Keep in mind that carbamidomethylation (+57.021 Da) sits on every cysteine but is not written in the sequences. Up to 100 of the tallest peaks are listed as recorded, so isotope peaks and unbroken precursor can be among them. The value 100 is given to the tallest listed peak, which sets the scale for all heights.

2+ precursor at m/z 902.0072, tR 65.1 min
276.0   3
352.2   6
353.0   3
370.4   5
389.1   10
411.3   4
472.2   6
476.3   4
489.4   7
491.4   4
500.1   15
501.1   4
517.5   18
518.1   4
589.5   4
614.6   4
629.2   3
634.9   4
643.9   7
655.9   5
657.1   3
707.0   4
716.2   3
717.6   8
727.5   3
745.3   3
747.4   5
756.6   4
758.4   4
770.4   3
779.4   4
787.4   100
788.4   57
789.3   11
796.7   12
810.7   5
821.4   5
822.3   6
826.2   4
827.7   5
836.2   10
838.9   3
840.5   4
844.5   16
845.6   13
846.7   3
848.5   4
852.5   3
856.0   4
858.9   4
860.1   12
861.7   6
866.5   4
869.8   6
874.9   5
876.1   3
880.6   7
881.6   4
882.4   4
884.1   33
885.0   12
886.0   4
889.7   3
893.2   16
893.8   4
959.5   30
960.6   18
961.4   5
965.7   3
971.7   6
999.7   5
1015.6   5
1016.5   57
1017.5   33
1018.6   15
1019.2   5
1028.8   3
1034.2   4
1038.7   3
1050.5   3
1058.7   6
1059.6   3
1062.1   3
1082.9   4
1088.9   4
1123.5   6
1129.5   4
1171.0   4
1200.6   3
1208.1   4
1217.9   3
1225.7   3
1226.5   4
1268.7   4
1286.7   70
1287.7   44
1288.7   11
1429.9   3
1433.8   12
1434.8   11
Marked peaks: y4+ = 476.3, y5+ +L = 589.5, y7+ +PT = 787.4, y9+ +GD = 959.5, y10+ +V = 1058.7, y12+ +PM = 1286.7, y13+ +F = 1433.8, b3+ +KLQ = 370.4, b4+ +F = 517.5, b6+ +PM = 745.3, b7+ +V = 844.5, b9+ +GD = 1016.5, y12-H2O+ = 1268.7, b3-H2O+ = 352.2, a4+ = 489.4, y13++ or a6+ = 717.6, precursor-H2O++ = 893.2, y7+ isotope = 788.4, y9+ isotope = 960.6, b9+ isotope = 1017.5, y10+ isotope = 1059.6, y12+ isotope = 1287.7, y13+ isotope = 1434.8
Possible peptides:
1) KLQFPMVGDPTLTISR (confidence 98%)
Formula: C81H135N21O23S
Calculated monoisotopic mass: 1801.9760 Da
Precursor mass error: +13.2 ppm
Intensity explained: 55%
Bonds covered: 7 of 15
Neutral mass: 1802.000 Da

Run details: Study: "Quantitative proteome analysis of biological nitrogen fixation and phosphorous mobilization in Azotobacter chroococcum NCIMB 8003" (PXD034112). Sample details: organism: Azotobacter chroococcum; strain: NCIMB 8003; material: cells. Digestion: trypsin. Precursors were fragmented using CID; instrument: Orbitrap Fusion. Fragment m/z values are accurate only to about 0.5.